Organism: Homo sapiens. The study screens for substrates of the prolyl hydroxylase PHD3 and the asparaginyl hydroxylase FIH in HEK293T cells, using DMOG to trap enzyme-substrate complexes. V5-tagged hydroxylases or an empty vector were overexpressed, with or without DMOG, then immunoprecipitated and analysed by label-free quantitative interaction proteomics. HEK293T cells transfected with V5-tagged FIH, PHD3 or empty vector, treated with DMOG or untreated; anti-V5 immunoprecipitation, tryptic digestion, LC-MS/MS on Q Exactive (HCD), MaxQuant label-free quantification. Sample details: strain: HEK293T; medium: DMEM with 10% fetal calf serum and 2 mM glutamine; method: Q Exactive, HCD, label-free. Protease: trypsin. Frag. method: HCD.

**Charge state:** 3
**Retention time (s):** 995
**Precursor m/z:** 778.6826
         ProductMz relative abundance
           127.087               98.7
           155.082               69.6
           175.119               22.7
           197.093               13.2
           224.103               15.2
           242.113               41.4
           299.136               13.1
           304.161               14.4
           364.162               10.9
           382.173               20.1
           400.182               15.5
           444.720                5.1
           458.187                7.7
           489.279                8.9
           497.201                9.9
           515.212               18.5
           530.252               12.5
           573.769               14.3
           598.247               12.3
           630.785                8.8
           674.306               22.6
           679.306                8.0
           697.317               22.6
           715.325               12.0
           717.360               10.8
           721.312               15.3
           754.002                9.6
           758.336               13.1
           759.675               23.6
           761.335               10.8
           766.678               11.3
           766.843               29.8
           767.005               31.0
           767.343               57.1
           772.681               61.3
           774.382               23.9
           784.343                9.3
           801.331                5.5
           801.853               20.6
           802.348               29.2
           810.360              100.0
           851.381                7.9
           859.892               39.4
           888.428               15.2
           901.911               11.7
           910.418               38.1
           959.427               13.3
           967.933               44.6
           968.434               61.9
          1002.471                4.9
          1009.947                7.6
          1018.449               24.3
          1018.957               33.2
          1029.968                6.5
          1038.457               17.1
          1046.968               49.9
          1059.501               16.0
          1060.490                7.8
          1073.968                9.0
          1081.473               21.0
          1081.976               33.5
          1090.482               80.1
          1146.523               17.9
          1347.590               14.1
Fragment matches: y1 +R 175.12 | y2 +E 304.16 | y4 +GK 489.28 | y6 +NN 717.36 | y7 +G 774.38 | y8 +N 888.43 | y8++ 444.72 | y9 +N 1002.47 | y10 +G 1059.50 | y10++ 530.25 | y11 +S 1146.52 | y11++ 573.77 | y12++ +N 630.79 | y13 +S 1347.59 | y13++ 674.31 | y15++ +GQ 766.84 | y16++ +S 810.36 | y17++ +V 859.89 | y18++ +T 910.42 | y19++ +D 967.93 | y20++ +T 1018.45 | y21++ +G 1046.97 | y22++ +S 1090.48 | y23+++ +P 759.68 | b2 +GP 155.08 | b3 +S 242.11 | b4 +G 299.14 | b5 +T 400.18 | b6 +D 515.21 | b8 +TV 715.33 | b9 +S 802.35 | y15-NH3++ 758.34 | y16-NH3++ 801.85 | y17-NH3++ 851.38 | y18-NH3++ 901.91 | y19-NH3++ 959.43 | y20-NH3++ 1009.95 | y21-NH3++ 1038.46 | y22-H2O++ 1081.47 | y22-NH3++ 1081.98 | b3-H2O 224.10 | b5-H2O 382.17 | b6-H2O 497.20 | b7-H2O 598.25 | b8-H2O 697.32 | b9-H2O 784.34 | a2 127.09 | prec-H2O+++ 772.68 | int PSGTD 458.19 | y19++ isotope 968.43 | y20++ isotope 1018.96
Assignment: GPSGTDTVSGQSNSGNNGNNGKER
ID confidence: 99%
Runners-up: n/a
Matched intensity: 87%
Cleavages seen: 20 of 23
Protein's organism: Homo sapiens
Measured neutral mass: 2333.026 Da
Residues whose order the peaks leave open: G10-Q11, G21-K22